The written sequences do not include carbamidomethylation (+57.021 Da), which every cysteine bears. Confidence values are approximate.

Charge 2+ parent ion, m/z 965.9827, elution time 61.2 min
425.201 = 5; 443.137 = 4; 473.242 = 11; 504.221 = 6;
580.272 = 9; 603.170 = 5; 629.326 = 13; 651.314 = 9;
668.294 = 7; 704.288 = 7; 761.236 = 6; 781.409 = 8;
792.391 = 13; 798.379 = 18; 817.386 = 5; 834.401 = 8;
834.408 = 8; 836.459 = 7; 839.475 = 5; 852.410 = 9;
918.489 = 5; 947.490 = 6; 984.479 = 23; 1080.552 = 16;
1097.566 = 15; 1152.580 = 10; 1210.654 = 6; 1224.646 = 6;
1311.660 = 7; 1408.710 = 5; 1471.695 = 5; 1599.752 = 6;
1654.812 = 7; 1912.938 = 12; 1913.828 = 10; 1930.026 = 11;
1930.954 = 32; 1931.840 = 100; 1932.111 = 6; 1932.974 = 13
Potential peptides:
- YLSENNIISVFAGDFNK (0.99)
Precursor mass error: +1.9 ppm
Intensity explained: 35%
Bonds covered: 8 of 16
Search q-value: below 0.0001
Identified fragments: 580.27 [y5]; 651.31 [y6]; 798.38 [y7]; 984.48 [y9]; 1097.57 [y10]; 1210.65 [y11]; 1654.81 [y15]; 834.40 [b7]; 947.49 [b8]; 1408.71 [b13]; 1080.55 [y10-NH3]; 704.29 [b6-NH3]; 817.39 [b7-NH3]; 1930.95 [p]

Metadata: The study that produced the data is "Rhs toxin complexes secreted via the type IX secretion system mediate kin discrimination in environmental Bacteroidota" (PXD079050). Source species: Chryseobacterium nematophagum. Experimental condition: material: culture supernatant (secreted proteins); time: overnight culture; extract: TCA precipitation. enzyme=trypsin. MS/MS acquired on timsTOF HT.